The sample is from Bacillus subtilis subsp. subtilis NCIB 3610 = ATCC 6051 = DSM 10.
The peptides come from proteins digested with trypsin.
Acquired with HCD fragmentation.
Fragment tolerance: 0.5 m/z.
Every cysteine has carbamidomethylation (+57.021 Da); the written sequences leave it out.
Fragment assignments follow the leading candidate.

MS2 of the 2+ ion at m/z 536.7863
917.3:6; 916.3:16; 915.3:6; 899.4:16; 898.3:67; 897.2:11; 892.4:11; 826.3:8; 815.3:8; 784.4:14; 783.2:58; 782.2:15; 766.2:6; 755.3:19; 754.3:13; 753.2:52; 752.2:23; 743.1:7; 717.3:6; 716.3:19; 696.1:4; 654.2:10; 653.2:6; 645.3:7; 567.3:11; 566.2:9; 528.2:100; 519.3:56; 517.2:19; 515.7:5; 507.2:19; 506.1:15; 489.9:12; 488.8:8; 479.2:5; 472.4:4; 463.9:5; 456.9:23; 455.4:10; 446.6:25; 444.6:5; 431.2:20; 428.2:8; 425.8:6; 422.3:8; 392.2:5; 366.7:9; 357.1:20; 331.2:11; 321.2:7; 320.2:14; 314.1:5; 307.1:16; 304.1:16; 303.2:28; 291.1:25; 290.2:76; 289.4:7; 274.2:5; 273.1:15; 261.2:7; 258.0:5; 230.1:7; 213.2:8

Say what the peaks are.
307.1 = y2; 517.2 = y4; 645.3 = y5; 716.3 = y6; 815.3 = y7; 456.9 = y8++; 258.0 = b2; 357.1 = b3; 428.2 = b4; 653.2 = b6; 766.2 = b7; 290.2 = y2-NH3; 230.1 = a2; 528.2 = parent-H2O++; 717.3 = y6 isotope

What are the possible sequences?
CPVAKPICK - 99%

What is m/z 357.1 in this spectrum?
m/z 357.1 represents b3, namely the first 3 residues (CPV), charge 1+.

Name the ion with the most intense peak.
Peak at m/z 528.2, assigned parent-H2O++: the whole peptide after loss of water.